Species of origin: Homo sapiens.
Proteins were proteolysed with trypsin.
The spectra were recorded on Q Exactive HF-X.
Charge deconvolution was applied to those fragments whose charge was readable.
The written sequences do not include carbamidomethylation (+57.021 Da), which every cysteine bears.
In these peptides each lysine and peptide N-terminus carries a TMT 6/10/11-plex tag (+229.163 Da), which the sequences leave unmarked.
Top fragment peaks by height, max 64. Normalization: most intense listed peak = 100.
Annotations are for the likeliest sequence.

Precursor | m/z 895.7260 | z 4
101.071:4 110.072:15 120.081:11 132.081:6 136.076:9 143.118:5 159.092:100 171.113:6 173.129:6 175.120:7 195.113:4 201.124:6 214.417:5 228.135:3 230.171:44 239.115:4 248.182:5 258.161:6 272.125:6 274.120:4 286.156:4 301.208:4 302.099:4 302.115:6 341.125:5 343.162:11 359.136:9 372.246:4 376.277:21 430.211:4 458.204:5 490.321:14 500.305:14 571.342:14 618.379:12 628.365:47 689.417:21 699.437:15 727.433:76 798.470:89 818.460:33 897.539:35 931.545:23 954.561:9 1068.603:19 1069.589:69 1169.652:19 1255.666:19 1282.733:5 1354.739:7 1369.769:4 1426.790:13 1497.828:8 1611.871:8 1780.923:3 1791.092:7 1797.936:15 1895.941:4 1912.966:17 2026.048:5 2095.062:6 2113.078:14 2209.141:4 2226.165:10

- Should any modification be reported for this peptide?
  Modifications to report: none.

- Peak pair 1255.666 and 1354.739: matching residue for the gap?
  Observed 99.073, residue mass 99.068, matched to valine (V).

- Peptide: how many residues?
  The peptide has 31 residues.

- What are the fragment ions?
  376.277 (y1), 490.321 (y2), 618.379 (y3), 689.417 (y4), 818.460 (y5), 931.545 (y6), 1068.603 (y7), 1169.652 (y8), 1282.733 (y9), 1369.769 (y10), 1426.790 (y11), 1497.828 (y12), 1611.871 (y13), 1797.936 (y15), 1912.966 (y16), 2026.048 (y17), 2113.078 (y18), 2226.165 (y19), 301.208 (b1), 372.246 (b2), 500.305 (b3), 571.342 (b4), 628.365 (b5), 727.433 (b6), 798.470 (b7), 897.539 (b8), 954.561 (b9), 1069.589 (b10), 1255.666 (b11), 1354.739 (b12), 1780.923 (y15-NH3), 1895.941 (y16-NH3), 2095.062 (y18-H2O), 2209.141 (y19-NH3), 699.437 (a6), 143.118 (int(VA-CO)), 171.113 (int(VA)), 173.129 (int(LS-CO)), 201.124 (int(LS)), 228.135 (int(AGV)), 239.115 (int(TH)), 258.161 (int(WV-CO)), 272.125 (int(VGD)), 274.120 (int(DW-CO)), 286.156 (int(WV)), 302.099 (int(DGE)), 302.115 (int(DW)), 343.162 (int(AVGD)), 359.136 (int(GDW)), 458.204 (int(VGDW)), 101.071 (Imm-Q), 110.072 (Imm-H), 159.092 (Imm-W), 230.171 (intact tag)

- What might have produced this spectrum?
  AAQAGVAVGDWVLSIDGENAGSLTHIEAQNK
P(correct): 0.99

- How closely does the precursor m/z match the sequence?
  Referenced to the computed m/z of 895.7256, the error is +0.4 ppm.

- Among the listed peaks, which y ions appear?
  y1, y2, y3, y4, y5, y6, y7, y8, y9, y10, y11, y12, y13, y15, y16, y17, y18 and y19.

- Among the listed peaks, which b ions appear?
  b1, b2, b3, b4, b5, b6, b7, b8, b9, b10, b11 and b12.

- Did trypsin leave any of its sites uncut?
  Missed cleavages: none.